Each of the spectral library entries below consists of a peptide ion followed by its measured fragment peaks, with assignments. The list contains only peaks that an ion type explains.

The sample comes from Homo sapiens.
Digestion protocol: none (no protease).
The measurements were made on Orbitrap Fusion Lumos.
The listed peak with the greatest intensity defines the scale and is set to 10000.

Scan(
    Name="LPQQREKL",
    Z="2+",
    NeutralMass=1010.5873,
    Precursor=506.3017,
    mzs=[898.510, 801.456, 784.427, 767.417, 752.404, 673.397, 545.337, 497.293, 440.752, 432.239, 392.719, 260.196, 226.118, 211.144, 183.149],
    intensities=[10000, 1398, 165, 1628, 166, 470, 126, 222, 784, 174, 178, 130, 127, 183, 249],
    annotation=["y7", "y6", "y6-NH3", "internal PQQREK", "b6", "y5", "y4", "parent-H2O²⁺", "b7²⁺", "b7-NH3²⁺", "y6-NH3²⁺", "y2", "internal PQ", "b2", "a2"]
)
Certainty: confident, 99%

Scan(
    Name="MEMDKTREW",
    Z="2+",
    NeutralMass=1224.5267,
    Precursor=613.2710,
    mzs=[1225.531, 1094.490, 1076.480, 1021.445, 993.445, 965.449, 892.398, 834.409, 719.381, 591.288, 507.156, 490.241, 261.090, 233.095],
    intensities=[10000, 1511, 590, 482, 122, 3296, 147, 1128, 785, 480, 150, 105, 812, 490],
    annotation=["parent", "y8", "y8-H2O", "b8", "a8", "y7", "b7", "y6", "y5", "y4", "b4", "y3", "b2", "a2"]
)
Certainty: confident, 99%